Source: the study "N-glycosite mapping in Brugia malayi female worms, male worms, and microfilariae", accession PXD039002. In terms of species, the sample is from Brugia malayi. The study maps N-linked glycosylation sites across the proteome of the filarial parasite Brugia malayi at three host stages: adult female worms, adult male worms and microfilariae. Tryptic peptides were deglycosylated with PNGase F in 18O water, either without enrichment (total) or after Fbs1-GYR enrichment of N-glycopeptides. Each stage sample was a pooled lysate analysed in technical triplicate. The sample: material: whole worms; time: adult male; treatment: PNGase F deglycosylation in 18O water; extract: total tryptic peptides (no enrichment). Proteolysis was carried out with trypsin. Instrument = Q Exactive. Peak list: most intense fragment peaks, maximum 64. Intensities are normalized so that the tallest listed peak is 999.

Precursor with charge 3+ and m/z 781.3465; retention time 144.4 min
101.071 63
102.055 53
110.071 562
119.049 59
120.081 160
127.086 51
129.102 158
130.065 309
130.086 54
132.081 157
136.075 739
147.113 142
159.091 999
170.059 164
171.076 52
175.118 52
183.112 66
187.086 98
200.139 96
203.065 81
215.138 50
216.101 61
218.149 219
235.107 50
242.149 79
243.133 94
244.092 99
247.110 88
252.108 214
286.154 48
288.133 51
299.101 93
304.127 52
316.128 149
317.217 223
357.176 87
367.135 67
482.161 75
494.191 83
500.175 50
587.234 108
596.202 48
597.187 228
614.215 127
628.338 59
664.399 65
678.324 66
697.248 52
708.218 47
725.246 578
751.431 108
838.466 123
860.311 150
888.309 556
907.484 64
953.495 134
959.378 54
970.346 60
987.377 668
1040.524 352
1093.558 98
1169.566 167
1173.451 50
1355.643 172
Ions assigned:
  147.11 y1
  218.15 y2
  317.22 y3
  664.40 y6
  751.43 y7
  838.47 y8
  953.50 y9
  1040.52 y10
  1169.57 y11
  1355.64 y12
  678.32 y12²⁺
  252.11 b2
  367.14 b3
  482.16 b4
  597.19 b5
  299.10 b5²⁺
  725.25 b6
  888.31 b7
  987.38 b8
  494.19 b8²⁺
  1173.45 b9
  587.23 b9²⁺
  129.10 y1-H2O
  130.09 y1-NH3
  200.14 y2-H2O
  708.22 b6-NH3
  970.35 b8-NH3
  697.25 a6
  860.31 a7
  959.38 a8
  203.07 int SD
  235.11 int SF
  244.09 int DQ
  286.15 int VW
  288.13 int WE-CO
  316.13 int WE
  101.07 imm. Q
  102.06 imm. E
  110.07 imm. H
  120.08 imm. F
  136.08 imm. Y
  159.09 imm. W
Sequence: HNDDDQYVWESDSSSFIVAK, probability 0.99
Modifications: none
Formula: C102H144N26O38
Calculated mass: 2341.0135 Da
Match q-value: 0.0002
Species: Brugia malayi